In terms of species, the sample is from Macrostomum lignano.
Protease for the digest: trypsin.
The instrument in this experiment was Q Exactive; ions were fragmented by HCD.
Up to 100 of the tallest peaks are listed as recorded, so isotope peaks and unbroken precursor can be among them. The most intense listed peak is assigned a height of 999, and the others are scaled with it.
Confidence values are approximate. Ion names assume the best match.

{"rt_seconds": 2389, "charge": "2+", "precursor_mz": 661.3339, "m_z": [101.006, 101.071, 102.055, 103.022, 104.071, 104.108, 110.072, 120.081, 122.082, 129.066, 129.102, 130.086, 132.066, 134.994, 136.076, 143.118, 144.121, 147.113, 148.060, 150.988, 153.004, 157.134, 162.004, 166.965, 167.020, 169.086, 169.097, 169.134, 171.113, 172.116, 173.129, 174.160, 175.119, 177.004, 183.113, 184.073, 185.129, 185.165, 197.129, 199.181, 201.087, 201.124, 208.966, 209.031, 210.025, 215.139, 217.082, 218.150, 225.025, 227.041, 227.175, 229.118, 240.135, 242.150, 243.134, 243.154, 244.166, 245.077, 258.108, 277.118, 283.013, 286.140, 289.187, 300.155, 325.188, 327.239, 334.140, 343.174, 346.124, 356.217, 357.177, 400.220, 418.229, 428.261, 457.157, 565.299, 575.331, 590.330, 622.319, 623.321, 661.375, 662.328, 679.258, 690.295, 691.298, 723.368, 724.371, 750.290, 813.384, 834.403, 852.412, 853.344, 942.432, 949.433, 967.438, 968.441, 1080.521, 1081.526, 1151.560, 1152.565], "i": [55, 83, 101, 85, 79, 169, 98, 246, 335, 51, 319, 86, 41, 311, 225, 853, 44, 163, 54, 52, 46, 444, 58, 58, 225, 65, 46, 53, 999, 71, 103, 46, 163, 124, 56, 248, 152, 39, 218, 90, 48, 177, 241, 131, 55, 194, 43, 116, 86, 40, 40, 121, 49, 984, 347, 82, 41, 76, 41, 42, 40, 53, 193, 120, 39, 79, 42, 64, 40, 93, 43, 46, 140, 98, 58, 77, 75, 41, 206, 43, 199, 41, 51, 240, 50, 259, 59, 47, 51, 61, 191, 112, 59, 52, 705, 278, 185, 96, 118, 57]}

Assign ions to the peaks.
147.11 [y(1)]; 218.15 [y(2)]; 289.19 [y(3)]; 418.23 [y(4)]; 565.30 [y(5)]; 622.32 [y(6)]; 723.37 [y(7)]; 852.41 [y(8)]; 967.44 [y(9)]; 1080.52 [y(10)]; 1151.56 [y(11)]; 171.11 [b(2)]; 242.15 [b(3)]; 129.10 [y(1)-H2O]; 130.09 [y(1)-NH3]; 201.12 [y(2)-NH3]; 400.22 [y(4)-H2O]; 834.40 [y(8)-H2O]; 949.43 [y(9)-H2O]; 143.12 [a(2)]; 157.13 [int. LA-CO]; 185.13 [int. LA]; 201.09 [int. EA]; 217.08 [int. DE-CO]; 229.12 [int. ID]; 245.08 [int. DE]; 277.12 [int. FE]; 300.16 [int. AID]; 334.14 [int. GFE]; 346.12 [int. DET]; 102.06 [immonium E]; 120.08 [immonium F]; 144.12 [a(2) isotope]; 172.12 [b(2) isotope]; 243.15 [b(3) isotope]; 623.32 [y(6) isotope]; 724.37 [y(7) isotope]; 968.44 [y(9) isotope]; 1081.53 [y(10) isotope]; 1152.57 [y(11) isotope]

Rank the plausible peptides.
GLAIDETGFEAAK
Certainty: very high

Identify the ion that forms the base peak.
m/z 171.113 corresponds to b(2), i.e. the first 2 residues (GL), charge 1+.

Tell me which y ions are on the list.
y1, y2, y3, y4, y5, y6, y7, y8, y9, y10 and y11.